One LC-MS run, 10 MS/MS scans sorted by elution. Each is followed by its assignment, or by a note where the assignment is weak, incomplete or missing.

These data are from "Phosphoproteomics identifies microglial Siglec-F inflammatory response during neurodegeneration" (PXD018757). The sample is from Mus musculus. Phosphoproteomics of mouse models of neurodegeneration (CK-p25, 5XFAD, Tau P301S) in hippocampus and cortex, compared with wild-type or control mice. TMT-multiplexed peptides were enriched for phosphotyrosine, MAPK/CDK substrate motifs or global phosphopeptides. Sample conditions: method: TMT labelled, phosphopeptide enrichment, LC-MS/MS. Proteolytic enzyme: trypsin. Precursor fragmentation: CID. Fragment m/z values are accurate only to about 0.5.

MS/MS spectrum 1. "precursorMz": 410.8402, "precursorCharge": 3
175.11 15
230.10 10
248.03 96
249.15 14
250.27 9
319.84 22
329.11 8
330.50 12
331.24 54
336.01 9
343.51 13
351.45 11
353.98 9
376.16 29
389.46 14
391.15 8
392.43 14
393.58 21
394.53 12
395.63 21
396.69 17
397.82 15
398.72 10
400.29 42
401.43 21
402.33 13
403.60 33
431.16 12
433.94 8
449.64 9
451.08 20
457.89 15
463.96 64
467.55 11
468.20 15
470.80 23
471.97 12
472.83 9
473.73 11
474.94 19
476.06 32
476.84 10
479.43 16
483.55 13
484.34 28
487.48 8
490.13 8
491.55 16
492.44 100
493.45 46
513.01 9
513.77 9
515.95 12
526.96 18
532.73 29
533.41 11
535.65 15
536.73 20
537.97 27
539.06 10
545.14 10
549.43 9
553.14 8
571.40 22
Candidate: no peptide assigned
Neutral mass: 1229.499 Da

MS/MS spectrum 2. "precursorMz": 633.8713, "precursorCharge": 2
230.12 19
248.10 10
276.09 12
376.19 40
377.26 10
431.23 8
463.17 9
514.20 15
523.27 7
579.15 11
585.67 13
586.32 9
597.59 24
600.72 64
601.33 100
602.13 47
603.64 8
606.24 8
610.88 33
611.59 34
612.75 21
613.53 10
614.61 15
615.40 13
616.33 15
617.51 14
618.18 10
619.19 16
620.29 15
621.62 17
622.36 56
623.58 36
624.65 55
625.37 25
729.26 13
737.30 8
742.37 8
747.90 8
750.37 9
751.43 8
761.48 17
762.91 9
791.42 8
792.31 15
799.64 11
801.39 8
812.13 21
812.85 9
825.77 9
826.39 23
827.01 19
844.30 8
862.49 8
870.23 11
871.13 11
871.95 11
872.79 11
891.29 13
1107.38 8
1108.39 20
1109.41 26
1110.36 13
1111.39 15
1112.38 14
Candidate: [TMT6plex]-SNVDFVK[TMT6plex] (prob. 0.65)
Neutral mass: 1265.728 Da
Annotation: y1 at 376.19 | y3 at 622.36 | y4 at 737.30 | b2 at 431.23 | b5 at 792.31 | b6 at 891.29 | precursor-H2O++ at 624.65 | y1 M+1 at 377.26

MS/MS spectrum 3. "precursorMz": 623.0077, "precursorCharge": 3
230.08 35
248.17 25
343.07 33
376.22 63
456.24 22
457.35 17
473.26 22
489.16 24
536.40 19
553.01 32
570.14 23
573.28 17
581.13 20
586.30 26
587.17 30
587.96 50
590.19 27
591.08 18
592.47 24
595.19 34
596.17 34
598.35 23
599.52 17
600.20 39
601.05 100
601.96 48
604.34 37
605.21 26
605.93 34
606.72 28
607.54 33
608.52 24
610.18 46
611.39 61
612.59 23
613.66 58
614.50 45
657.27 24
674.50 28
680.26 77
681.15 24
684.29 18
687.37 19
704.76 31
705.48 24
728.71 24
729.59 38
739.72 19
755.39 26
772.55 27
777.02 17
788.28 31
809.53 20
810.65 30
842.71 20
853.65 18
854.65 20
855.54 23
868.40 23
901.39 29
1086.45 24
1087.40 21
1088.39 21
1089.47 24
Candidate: unknown
Neutral mass: 1866.001 Da

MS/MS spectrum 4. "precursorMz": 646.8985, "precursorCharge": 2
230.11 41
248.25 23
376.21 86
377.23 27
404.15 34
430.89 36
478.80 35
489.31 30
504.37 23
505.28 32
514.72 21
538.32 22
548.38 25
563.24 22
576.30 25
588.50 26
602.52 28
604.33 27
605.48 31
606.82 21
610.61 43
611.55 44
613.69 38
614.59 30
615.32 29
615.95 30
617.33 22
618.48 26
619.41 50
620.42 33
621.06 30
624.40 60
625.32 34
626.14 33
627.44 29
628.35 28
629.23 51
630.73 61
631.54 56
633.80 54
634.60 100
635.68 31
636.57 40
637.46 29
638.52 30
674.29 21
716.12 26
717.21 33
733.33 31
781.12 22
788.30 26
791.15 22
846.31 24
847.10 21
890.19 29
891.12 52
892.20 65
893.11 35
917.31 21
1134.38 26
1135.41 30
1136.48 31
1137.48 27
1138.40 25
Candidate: [TMT6plex]-AQFLVEK[TMT6plex] (prob. 0.30)
Neutral mass: 1291.782 Da
Annotation: y1 at 376.21 | y2 at 505.28 | y3 at 604.33 | y4 at 717.21 | b3 at 576.30 | b5 at 788.30 | b6 at 917.31 | a3 at 548.38 | y1 M+1 at 377.23

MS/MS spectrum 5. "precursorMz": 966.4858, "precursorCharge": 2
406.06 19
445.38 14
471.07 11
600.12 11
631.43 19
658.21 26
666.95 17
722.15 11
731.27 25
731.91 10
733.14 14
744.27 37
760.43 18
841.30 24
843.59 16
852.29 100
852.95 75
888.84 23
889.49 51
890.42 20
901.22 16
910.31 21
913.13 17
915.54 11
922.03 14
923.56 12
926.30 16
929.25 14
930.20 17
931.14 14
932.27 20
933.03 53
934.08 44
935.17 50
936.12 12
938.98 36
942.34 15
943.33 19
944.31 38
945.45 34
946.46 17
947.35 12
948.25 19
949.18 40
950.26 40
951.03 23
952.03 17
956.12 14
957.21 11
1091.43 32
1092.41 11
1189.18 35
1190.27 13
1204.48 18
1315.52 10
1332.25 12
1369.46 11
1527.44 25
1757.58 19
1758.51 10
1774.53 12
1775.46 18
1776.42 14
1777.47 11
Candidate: [Acetyl]-ADLEEQLSDEEK[TMT6plex]VR (prob. 0.98)
PTMs: acetylation on the N-terminus and a TMT 6/10/11-plex tag on K12; Error: -6.0 ppm; From protein: F-actin-capping protein subunit alpha-2 (Capza2, P47754); Location: 2-15; Neutral mass: 1930.957 Da; Order not shown by the fragments: A1-D2, L3-E4, S8-D9, K12-R14
Annotation: y3 at 631.43 | y4 at 760.43 | y5 at 889.49 | y7 at 1091.43 | y8 at 1204.48 | y9++ at 666.95 | y10++ at 731.27 | y12++ at 852.29 | b4 at 471.07 | b5 at 600.12 | b7 at 841.30 | b8-H2O or y13++ at 910.31 | y5 M+1 at 890.42 | y7 M+1 at 1092.41

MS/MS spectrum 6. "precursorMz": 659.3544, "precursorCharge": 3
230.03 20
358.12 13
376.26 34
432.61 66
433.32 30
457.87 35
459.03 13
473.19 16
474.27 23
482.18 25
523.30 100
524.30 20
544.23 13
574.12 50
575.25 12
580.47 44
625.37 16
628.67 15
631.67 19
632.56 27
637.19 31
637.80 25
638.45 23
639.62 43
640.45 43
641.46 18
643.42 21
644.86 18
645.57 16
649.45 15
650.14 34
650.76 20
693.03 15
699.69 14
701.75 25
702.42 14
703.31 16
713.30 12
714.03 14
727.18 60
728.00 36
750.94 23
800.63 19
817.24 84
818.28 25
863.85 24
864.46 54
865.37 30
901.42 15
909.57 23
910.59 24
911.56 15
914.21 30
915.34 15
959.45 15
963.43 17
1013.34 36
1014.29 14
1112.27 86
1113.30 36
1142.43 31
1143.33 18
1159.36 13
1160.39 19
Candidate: no reliable match
Neutral mass: 1975.041 Da

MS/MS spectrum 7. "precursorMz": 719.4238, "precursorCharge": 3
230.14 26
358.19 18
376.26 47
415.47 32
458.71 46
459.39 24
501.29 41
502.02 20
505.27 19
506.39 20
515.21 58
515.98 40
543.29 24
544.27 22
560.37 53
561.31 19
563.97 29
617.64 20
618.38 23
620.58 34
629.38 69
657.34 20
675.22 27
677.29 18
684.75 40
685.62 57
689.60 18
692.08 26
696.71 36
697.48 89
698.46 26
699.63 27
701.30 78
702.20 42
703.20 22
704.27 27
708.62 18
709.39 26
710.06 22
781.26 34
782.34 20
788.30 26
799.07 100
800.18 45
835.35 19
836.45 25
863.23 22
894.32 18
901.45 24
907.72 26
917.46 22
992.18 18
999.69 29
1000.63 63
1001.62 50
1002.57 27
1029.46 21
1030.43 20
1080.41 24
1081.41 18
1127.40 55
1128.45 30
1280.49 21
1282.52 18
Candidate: [TMT6plex]-IK[TMT6plex]ESLPIELDQLSGR (prob. 0.99)
PTMs: a TMT 6/10/11-plex tag on the N-terminus and a TMT 6/10/11-plex tag on K2; Error: -5.7 ppm; From protein: Oxidation resistance protein 1 (Oxr1, Q4KMM3); Location: 282-296; Neutral mass: 2155.250 Da; Order not shown by the fragments: K2-E3, S4-L5, L12-R15
Annotation: y5 at 560.37 | y6 at 675.22 | y7 at 788.30 | y8 at 917.46 | y8++ at 459.39 | y10 at 1127.40 | y14++ at 907.72 | b3++ at 415.47 | b6++ at 563.97 | b7++ at 620.58 | b8++ at 684.75 | b10++ at 799.07 | b11++ at 863.23 | y5-NH3 at 543.29 | y6-H2O at 657.34 | y5 M+1 at 561.31 | y10 M+1 at 1128.45

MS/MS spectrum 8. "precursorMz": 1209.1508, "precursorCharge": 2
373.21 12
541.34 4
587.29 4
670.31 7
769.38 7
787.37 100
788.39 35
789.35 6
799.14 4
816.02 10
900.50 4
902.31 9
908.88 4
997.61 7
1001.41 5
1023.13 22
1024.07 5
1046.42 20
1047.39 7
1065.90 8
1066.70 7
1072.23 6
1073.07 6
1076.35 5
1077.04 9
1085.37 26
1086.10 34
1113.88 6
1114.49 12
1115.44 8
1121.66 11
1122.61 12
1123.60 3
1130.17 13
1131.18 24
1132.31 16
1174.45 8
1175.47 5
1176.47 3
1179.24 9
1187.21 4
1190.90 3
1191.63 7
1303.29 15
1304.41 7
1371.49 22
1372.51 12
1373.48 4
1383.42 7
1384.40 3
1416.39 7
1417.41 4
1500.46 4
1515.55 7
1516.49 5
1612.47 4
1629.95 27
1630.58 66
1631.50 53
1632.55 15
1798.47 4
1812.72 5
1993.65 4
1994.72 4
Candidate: no reliable match
Neutral mass: 2416.287 Da

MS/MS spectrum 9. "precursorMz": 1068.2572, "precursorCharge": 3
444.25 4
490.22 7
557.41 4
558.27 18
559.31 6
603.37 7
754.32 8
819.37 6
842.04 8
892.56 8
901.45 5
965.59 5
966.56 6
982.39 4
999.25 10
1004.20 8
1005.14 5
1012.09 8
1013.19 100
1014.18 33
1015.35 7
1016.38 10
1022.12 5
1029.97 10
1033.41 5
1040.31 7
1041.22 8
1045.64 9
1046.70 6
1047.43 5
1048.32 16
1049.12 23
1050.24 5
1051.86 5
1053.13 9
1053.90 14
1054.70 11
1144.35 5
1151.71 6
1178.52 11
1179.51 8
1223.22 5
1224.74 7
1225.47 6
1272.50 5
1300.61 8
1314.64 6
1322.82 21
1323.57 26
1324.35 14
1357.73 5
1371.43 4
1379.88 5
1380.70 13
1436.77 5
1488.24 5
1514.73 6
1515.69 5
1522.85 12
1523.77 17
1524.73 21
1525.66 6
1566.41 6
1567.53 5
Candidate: [TMT6plex]-TLNPVFNEQFTFK[TMT6plex]VPYSELGGK[TMT6plex] (prob. 0.99)
PTMs: a TMT 6/10/11-plex tag on the N-terminus, a TMT 6/10/11-plex tag on K13 and a TMT 6/10/11-plex tag on K22; Error: -5.8 ppm; From protein: Synaptotagmin-1 (Syt1, P46096); Location: 201-222; Neutral mass: 3201.750 Da; Order not shown by the fragments: P4-V5, N7-E8, F12-K13, V14-Y16, S17-E18, G20-K22
Annotation: y3 at 490.22 | y4 at 603.37 | y6 at 819.37 | y9 at 1178.52 | y11++ at 842.04 | y12++ at 892.56 | y14++ at 1029.97 | y16++ at 1151.71 | y17++ at 1225.47 | y19++ at 1323.57 | y20++ at 1380.70 | y21++ at 1436.77 | b2 at 444.25 | b3 at 558.27 | b5 at 754.32 | b6 at 901.45 | b9 at 1272.50 | b13++ at 1013.19 | b18++ at 1300.61 | y7-NH3 at 965.59 | b3 M+1 at 559.31 | y9 M+1 at 1179.51

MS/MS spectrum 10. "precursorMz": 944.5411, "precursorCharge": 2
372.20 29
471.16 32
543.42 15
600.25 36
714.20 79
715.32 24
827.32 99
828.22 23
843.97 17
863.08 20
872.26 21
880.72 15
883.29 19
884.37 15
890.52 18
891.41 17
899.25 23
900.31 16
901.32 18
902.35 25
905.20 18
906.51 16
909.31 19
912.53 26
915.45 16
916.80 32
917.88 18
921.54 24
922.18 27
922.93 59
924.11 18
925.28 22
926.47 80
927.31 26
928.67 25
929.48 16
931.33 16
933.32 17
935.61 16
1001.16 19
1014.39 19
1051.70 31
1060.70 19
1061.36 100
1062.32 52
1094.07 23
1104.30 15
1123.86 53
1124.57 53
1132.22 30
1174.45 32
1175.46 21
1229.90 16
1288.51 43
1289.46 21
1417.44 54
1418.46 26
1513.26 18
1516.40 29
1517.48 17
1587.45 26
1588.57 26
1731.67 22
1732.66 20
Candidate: [TMT6plex]-AAVENLPTFLVELSR (prob. 0.40)
Neutral mass: 1887.068 Da
Annotation: y9 at 1061.36 | y10 at 1174.45 | y11 at 1288.51 | y12 at 1417.44 | b3 at 471.16 | b4 at 600.25 | b5 at 714.20 | b6 at 827.32 | precursor-H2O++ at 935.61 | b5 M+1 at 715.32 | b6 M+1 at 828.22 | y9 M+1 at 1062.32 | y10 M+1 at 1175.46 | y11 M+1 at 1289.46 | y12 M+1 at 1418.46